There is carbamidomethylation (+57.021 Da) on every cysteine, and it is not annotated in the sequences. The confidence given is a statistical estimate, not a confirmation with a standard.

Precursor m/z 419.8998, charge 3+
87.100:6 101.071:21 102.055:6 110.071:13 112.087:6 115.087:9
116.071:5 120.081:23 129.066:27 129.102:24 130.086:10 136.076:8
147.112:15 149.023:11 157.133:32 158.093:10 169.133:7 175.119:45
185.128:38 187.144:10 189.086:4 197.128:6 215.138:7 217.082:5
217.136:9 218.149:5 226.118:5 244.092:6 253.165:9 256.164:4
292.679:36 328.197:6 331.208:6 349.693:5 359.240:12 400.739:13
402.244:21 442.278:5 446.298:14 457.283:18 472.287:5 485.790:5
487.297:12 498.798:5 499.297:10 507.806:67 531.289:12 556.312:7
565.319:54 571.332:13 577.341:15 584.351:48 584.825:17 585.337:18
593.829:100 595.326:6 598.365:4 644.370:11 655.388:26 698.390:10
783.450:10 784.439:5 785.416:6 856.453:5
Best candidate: AGDTIRLEAGVR (99%)
PTMs: none; Matched intensity: 52%; Cleavages seen: 10 of 11
Annotated peaks: 175.119 [y1], 331.208 [y3], 402.244 [y4], 531.289 [y5], 644.370 [y6], 400.739 [y7(2+)], 457.283 [y8(2+)], 507.806 [y9(2+)], 565.319 [y10(2+)], 593.829 [y11(2+)], 129.066 [b2], 244.092 [b3], 856.453 [b8], 158.093 [y1-NH3], 783.450 [y7-NH3], 498.798 [y9-H2O(2+)], 499.297 [y9-NH3(2+)], 556.312 [y10-H2O(2+)], 584.825 [y11-H2O(2+)], 101.071 [a2], 187.144 [TI-CO internal], 189.086 [DT-CO internal], 197.128 [TI-H2O internal], 215.138 [TI internal], 217.082 [DT internal], 102.055 [immonium E], 112.087 [immonium R-NH3]
Likely interfering peptide: ALAPQLAR, charge 2, m/z 420.26; its peaks: 185.128 [b2], 256.164 [b3], 359.240 [y3], 487.297 [y4], 584.351 [y5], 655.388 [y6]

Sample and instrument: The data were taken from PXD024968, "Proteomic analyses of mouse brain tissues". The sample was prepared from Mus musculus. Protein digestion was performed with trypsin. Which instrument and fragmentation? Q Exactive HF and HCD.